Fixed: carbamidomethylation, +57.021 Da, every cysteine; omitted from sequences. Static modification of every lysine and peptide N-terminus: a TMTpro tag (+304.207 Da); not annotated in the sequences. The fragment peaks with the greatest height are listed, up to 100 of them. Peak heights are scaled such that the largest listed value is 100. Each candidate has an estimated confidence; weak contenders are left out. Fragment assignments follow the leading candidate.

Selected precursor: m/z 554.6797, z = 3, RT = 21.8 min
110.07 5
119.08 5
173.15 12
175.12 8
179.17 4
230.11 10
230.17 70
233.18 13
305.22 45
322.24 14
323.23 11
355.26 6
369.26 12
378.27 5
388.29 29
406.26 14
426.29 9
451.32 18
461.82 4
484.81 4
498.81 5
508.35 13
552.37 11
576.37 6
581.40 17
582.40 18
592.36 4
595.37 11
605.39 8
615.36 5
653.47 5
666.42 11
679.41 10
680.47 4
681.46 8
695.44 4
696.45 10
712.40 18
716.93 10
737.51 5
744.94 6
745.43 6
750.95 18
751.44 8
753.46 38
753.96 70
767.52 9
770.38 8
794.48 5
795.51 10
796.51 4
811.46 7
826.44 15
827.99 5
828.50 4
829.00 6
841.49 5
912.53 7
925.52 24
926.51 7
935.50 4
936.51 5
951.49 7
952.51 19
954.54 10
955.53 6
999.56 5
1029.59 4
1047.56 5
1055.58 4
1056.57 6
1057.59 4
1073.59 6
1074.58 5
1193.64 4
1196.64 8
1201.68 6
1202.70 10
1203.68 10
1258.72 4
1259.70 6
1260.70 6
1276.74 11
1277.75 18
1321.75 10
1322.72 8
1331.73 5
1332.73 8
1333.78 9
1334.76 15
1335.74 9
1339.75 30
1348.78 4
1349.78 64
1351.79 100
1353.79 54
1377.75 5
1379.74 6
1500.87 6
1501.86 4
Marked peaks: y1 +K at 451.32 | y2 +G at 508.35 | y3 +S at 595.37 | y4 +A at 666.42 | y5 +C at 826.44 | y6 +V at 925.52 | b1 +K at 737.51 | b1²⁺ at 369.26 | b3²⁺ +VC at 498.81 | cleaved tag at 305.22
Top candidate: KVCASGK
Confidence in the match: strong
PTMs: only the fixed ones | Chemical formula: C54[13C]21H131N13[15N]6O19S | Calculated mass: 1661.0116 Da | Error: +3.4 ppm | Intensity explained: 13% | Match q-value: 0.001 | Species: Mus musculus

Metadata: Source species: Mus musculus. Conditions of this sample: material: medial prefrontal cortex. Peptides were produced with trypsin as the protease. Instrument | Orbitrap Fusion Lumos.